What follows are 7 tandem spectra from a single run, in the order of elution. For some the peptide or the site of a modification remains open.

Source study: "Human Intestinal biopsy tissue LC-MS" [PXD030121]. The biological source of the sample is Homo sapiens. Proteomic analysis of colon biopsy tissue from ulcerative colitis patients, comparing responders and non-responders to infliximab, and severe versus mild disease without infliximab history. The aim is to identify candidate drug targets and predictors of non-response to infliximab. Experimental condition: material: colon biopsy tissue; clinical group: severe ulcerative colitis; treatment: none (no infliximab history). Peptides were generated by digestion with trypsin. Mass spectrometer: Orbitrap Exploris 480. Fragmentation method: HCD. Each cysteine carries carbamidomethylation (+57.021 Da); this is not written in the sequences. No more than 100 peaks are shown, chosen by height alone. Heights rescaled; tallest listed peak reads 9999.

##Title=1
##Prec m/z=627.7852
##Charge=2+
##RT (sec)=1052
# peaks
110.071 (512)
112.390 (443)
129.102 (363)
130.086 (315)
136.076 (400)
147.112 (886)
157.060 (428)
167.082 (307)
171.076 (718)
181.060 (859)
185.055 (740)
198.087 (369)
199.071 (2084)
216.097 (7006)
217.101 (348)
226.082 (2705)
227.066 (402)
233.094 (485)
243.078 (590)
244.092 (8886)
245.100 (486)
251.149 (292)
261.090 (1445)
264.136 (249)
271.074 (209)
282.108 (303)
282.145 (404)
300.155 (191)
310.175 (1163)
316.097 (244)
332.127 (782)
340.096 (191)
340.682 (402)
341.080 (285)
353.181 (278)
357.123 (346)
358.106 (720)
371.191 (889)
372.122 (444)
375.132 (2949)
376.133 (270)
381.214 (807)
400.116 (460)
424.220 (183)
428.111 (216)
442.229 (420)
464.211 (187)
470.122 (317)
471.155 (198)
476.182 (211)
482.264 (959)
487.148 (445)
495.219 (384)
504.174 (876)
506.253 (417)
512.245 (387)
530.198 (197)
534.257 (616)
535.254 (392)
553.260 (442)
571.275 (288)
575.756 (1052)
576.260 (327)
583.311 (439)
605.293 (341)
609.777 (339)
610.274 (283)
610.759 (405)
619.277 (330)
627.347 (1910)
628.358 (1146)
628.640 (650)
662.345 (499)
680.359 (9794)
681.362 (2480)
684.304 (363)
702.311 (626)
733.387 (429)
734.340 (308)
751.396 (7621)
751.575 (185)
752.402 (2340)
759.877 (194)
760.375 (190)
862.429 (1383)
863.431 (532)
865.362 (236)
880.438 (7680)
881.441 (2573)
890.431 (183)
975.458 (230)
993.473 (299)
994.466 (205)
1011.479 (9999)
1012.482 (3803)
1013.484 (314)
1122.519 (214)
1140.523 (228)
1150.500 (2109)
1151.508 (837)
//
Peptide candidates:
* NEMEAPTTAYK (0.99)
Interpreted peaks: y1-H2O = 129.102; y1-NH3 = 130.086; immonium Y = 136.076; y1 = 147.112; a2 = 216.097; a2 isotope = 217.101; b2-H2O = 226.082; b2-NH3 = 227.066; int(EM-CO) = 233.094; int(EM-H2O) = 243.078; b2 = 244.092; int(EM) = 261.090; int(PTT-H2O) = 282.145; int(PTT) = 300.155; y2 = 310.175; int(MEA) = 332.127; y6++ = 340.682; b3-H2O = 357.123; b3-NH3 = 358.106; int(APTT) = 371.191; b3 = 375.132; b3 isotope = 376.133; y3 = 381.214; a4 = 476.182; y4 = 482.264; b4-NH3 = 487.148; b4 = 504.174; int(PTTAY) = 534.257; y5 = 583.311; prec-NH3++ = 619.277; y6-H2O = 662.345; y6 = 680.359; y6 isotope = 681.362; y7-H2O = 733.387; y7 = 751.396; y7 isotope = 752.402; y8-H2O = 862.429; y8-H2O isotope = 863.431; y8 = 880.438; y8 isotope = 881.441; y9-H2O = 993.473; y9 = 1011.479; y9 isotope = 1012.482; y9 2nd isotope = 1013.484; y10-H2O = 1122.519; y10 = 1140.523

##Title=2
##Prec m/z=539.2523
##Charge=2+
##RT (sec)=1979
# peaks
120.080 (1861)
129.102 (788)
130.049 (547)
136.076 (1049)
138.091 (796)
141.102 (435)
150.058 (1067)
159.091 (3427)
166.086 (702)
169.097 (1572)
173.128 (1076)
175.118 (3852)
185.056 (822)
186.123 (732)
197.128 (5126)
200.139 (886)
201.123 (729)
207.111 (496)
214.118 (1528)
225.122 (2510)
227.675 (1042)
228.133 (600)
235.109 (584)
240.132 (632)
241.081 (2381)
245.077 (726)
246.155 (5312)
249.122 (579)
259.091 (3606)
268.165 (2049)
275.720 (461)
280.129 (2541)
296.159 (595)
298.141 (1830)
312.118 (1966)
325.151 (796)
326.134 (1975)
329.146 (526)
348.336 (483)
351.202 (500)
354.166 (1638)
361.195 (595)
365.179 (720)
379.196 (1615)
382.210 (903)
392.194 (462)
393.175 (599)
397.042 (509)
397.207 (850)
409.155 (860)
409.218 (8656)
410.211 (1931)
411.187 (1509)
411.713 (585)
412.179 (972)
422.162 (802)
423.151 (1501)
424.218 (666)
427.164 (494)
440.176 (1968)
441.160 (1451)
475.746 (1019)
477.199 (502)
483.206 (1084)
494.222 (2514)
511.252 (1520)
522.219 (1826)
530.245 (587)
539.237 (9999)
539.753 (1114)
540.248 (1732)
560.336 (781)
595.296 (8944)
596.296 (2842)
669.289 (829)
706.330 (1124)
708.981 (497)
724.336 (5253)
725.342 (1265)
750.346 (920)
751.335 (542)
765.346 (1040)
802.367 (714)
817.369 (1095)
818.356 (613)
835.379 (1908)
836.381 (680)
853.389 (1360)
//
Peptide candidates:
* (pyro)-ELEEWYAR (0.75)
* other (0.25)
Interpreted peaks: immonium Y = 136.076; immonium W = 159.091; y1 = 175.118; a2 = 197.128; b2-H2O = 207.111; b2 = 225.122; int(YA) = 235.109; int(EE-H2O) = 241.081; y2 = 246.155; int(EE) = 259.091; b3 = 354.166; y3-NH3 = 392.194; y3 = 409.218; b4 = 483.206; prec-H2O++ = 530.245; y4 = 595.296; y4 isotope = 596.296; b5 = 669.289; y5-H2O = 706.330; y5 = 724.336; y5 isotope = 725.342; y6 = 853.389

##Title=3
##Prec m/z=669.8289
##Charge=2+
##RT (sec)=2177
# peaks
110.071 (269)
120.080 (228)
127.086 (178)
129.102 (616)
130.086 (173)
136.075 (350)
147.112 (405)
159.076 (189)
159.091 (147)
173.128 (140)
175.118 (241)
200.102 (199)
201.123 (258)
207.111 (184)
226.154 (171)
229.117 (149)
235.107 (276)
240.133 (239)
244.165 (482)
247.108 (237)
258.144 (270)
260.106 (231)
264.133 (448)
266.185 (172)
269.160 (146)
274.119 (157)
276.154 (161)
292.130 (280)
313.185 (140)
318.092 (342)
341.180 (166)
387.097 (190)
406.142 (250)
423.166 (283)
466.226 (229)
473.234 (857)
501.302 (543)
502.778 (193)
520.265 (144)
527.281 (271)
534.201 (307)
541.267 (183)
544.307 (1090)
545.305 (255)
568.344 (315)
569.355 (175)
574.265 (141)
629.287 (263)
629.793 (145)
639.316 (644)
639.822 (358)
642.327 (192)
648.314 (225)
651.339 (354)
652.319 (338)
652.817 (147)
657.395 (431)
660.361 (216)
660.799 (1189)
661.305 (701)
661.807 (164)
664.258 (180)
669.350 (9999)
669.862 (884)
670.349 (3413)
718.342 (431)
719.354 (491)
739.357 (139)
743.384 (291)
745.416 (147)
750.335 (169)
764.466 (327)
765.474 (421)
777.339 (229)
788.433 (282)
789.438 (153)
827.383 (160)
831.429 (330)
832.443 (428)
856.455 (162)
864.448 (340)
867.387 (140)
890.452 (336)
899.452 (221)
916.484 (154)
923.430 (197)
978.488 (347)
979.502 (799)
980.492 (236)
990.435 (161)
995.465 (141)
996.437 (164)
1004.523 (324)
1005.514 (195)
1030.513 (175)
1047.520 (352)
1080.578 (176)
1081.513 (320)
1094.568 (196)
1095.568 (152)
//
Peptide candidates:
* QYMQMLPK(carb)EK (0.90)
Interpreted peaks: y1-H2O = 129.102; y1-NH3 = 130.086; immonium Y = 136.075; y1 = 147.112; y2-H2O = 258.144; a2 = 264.133; b2-H2O = 274.119; y2 = 276.154; b2 = 292.130; b3-NH3 = 406.142; b3 = 423.166; y4-NH3 = 527.281; b4-NH3 = 534.201; y4 = 544.307; y4 isotope = 545.305; y5 = 657.395; b5-H2O = 664.258; b6-H2O = 777.339; y6 = 788.433; y6 isotope = 789.438; y7-NH3 = 899.452; y7 = 916.484; y8-NH3 = 1030.513; y8 = 1047.520

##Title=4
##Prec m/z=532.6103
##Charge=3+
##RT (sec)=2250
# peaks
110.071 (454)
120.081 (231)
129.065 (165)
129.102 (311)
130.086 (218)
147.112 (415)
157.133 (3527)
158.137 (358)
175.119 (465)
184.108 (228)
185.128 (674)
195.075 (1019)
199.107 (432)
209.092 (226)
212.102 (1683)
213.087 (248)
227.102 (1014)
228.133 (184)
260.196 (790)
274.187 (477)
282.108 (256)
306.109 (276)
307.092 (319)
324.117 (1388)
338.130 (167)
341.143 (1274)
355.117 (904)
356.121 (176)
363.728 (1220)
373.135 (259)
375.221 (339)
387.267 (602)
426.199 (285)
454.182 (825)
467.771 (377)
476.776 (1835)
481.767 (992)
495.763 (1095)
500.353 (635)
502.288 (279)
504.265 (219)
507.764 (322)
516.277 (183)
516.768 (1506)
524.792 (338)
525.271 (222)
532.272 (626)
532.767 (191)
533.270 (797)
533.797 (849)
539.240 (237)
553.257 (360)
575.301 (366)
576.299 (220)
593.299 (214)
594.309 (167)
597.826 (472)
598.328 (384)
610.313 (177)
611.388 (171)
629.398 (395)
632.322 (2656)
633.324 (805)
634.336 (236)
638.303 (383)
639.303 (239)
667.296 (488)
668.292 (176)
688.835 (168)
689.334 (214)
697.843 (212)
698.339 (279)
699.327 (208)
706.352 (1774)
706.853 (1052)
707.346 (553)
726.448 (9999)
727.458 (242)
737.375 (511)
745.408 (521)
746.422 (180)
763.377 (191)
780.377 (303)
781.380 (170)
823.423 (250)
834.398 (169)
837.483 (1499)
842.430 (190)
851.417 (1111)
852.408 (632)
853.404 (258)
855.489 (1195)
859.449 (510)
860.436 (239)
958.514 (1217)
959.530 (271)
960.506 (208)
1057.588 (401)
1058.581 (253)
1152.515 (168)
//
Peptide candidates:
* AIGCHVVNIGAEDLK (0.99)
Interpreted peaks: immonium H = 110.071; y1-H2O = 129.102; y1-NH3 = 130.086; y1 = 147.112; a2 = 157.133; a2 isotope = 158.137; b2 = 185.128; y2 = 260.196; int(GCH) = 355.117; int(GCH) isotope = 356.121; int(GAED) = 373.135; y3 = 375.221; int(GCHV) = 454.182; y4 = 504.265; b5 = 539.240; y5 = 575.301; y11++ = 597.826; y11++ isotope = 598.328; a6 = 610.313; y6 = 632.322; y6 isotope = 633.324; b6 = 638.303; b6 isotope = 639.303; y13-NH3++ = 697.843; y13-NH3++ isotope = 698.339; y13++ = 706.352; y13++ isotope = 706.853; b7 = 737.375; y7 = 745.408; a8 = 823.423; y8-NH3 = 842.430; b8 = 851.417; y8 = 859.449; y9 = 958.514; y10 = 1057.588

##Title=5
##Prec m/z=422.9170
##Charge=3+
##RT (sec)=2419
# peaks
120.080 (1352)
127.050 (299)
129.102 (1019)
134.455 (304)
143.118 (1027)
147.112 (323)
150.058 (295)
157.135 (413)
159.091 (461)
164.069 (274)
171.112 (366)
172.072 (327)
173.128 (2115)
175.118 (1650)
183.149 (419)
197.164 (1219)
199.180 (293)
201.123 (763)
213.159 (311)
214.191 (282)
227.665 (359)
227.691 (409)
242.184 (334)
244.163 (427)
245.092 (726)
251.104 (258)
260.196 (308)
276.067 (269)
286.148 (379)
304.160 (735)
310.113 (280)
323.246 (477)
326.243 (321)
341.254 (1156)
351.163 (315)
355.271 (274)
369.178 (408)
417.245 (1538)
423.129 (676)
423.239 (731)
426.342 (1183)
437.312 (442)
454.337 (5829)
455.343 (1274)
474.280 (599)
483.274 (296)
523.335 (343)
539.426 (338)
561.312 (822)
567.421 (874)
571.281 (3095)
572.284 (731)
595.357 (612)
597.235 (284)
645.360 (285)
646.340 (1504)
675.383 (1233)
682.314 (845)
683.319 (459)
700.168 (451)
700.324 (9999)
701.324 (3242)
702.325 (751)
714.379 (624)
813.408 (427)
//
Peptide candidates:
* KLVIIEGD(-h2o)LER (0.85)
* other (0.15)
Interpreted peaks: y1 = 175.118; int(LV) = 213.159; a2 = 214.191; b2 = 242.184; y2-H2O = 286.148; y2 = 304.160; b3-H2O = 323.246; int(LVI) = 326.243; b3 = 341.254; y3 = 417.245; a4 = 426.342; b4-NH3 = 437.312; b4 = 454.337; b4 isotope = 455.343; a5 = 539.426; y10-NH3++ = 561.312; b5 = 567.421; y5 = 571.281; y5 isotope = 572.284; y6-H2O = 682.314; y6-H2O isotope = 683.319; y6 = 700.324; y6 isotope = 701.324; y6 2nd isotope = 702.325; y7 = 813.408

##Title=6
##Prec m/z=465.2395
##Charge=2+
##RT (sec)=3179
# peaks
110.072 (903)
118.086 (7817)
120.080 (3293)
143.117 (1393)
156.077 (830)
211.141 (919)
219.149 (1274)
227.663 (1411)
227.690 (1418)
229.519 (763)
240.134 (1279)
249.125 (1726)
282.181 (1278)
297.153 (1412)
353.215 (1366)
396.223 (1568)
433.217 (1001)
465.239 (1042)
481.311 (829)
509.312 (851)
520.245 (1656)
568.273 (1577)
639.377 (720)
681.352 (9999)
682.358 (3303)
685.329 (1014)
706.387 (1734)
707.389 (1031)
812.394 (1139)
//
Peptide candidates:
* LPAAGVGDMV (0.99)
Interpreted peaks: y1 = 118.086; b2 = 211.141; int(PAA) = 240.134; y2 = 249.125; b3 = 282.181; int(PAAG) = 297.153; b4 = 353.215; int(PAAGV) = 396.223; prec++ = 465.239; a6 = 481.311; b6 = 509.312; y5 = 520.245; b8 = 681.352; b8 isotope = 682.358; b9 = 812.394

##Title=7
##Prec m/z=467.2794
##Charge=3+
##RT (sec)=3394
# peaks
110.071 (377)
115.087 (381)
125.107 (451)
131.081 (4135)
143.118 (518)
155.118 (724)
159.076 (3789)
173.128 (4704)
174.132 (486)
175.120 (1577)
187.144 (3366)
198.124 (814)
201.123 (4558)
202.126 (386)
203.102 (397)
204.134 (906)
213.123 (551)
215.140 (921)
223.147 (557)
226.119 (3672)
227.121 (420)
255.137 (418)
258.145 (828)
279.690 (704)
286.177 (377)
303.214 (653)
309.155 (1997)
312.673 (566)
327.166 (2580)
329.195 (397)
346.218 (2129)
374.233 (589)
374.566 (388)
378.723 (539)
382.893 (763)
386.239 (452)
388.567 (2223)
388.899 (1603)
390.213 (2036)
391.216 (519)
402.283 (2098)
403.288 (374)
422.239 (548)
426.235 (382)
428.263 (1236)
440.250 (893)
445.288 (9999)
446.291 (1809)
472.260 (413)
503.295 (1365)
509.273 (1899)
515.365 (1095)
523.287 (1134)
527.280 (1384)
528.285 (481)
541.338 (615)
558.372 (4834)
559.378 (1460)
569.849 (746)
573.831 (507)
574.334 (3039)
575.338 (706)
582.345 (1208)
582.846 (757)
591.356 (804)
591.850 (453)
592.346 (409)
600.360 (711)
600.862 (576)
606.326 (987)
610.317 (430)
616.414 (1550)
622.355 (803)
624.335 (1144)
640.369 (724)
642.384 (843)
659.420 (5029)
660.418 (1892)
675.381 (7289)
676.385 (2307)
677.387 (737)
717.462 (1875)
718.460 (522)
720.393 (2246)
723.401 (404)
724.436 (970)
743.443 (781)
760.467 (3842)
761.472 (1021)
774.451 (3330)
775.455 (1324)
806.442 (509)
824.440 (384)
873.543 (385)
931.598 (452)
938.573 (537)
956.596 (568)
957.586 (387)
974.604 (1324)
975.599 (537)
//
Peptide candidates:
* LSPQTLTTIVK(carb)R (0.90)
Interpreted peaks: a2 = 173.128; a2 isotope = 174.132; y1 = 175.120; int(TL-CO) = 187.144; int(PQ-CO) = 198.124; b2 = 201.123; b2 isotope = 202.126; int(TT) = 203.102; int(TL) = 215.140; y3++ = 223.147; int(PQ) = 226.119; int(PQ) isotope = 227.121; y4++ = 279.690; int(PQT-H2O) = 309.155; int(PQT) = 327.166; y2-NH3 = 329.195; y2 = 346.218; b4 = 426.235; y3-NH3 = 428.263; int(PQTL) = 440.250; y3 = 445.288; y3 isotope = 446.291; b5-H2O = 509.273; b5 = 527.280; b5 isotope = 528.285; y4 = 558.372; y4 isotope = 559.378; y10-H2O++ = 591.356; y10-NH3++ = 591.850; y10-NH3++ isotope = 592.346; y10++ = 600.360; y10++ isotope = 600.862; b6-H2O = 622.355; b6 = 640.369; y5 = 659.420; y5 isotope = 660.418; b7-H2O = 723.401; y6-NH3 = 743.443; y6 = 760.467; y6 isotope = 761.472; b8-H2O = 824.440; y7 = 873.543; y8-H2O = 956.596; y8 = 974.604; y8 isotope = 975.599